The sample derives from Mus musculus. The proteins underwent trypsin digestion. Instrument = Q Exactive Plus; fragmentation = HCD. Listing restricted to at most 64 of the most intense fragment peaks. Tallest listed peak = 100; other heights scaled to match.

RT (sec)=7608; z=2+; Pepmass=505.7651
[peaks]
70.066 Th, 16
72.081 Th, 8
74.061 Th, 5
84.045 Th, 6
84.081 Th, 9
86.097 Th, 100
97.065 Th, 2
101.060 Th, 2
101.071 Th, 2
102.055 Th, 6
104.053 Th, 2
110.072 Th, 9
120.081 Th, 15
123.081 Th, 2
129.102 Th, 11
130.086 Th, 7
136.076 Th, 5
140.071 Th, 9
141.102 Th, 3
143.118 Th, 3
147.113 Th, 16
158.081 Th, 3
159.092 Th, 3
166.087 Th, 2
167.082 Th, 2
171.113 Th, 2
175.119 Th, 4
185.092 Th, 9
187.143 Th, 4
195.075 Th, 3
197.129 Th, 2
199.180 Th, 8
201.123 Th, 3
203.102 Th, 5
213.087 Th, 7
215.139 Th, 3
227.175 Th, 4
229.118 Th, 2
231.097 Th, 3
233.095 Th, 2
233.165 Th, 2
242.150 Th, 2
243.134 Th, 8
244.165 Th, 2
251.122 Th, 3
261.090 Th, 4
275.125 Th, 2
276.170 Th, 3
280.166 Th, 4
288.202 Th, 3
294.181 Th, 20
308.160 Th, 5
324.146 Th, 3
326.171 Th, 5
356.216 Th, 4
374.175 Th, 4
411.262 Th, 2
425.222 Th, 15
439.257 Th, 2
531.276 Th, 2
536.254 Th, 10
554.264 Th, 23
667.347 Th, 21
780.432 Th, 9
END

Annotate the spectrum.
147.113 y1
294.181 y2
425.222 y3
554.264 y4
667.347 y5
780.432 y6
231.097 b2
129.102 y1-H2O
130.086 y1-NH3
276.170 y2-H2O
536.254 y4-H2O
213.087 b2-H2O
326.171 b3-H2O
439.257 b4-H2O
102.055 a1
203.102 a2
187.143 internal TL-CO
197.129 internal TL-H2O
199.180 internal LL-CO
215.139 internal TL
227.175 internal LL
233.095 internal EM-CO
243.134 internal LE
261.090 internal EM
356.216 internal LLE
374.175 internal LEM
74.061 imm(T)
84.045 imm(E-H2O)
84.081 imm(K-NH3)
86.097 imm(L/I)
104.053 imm(M)
120.081 imm(F)

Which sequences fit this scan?
ETLLEMFK (99%)

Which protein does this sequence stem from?
Threonine--tRNA ligase 1, cytoplasmic (Tars1, Q9D0R2), residues 223 to 230.

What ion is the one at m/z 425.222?
The ion at m/z 425.222 is y3, corresponding to the last 3 residues (MFK), charge 1+.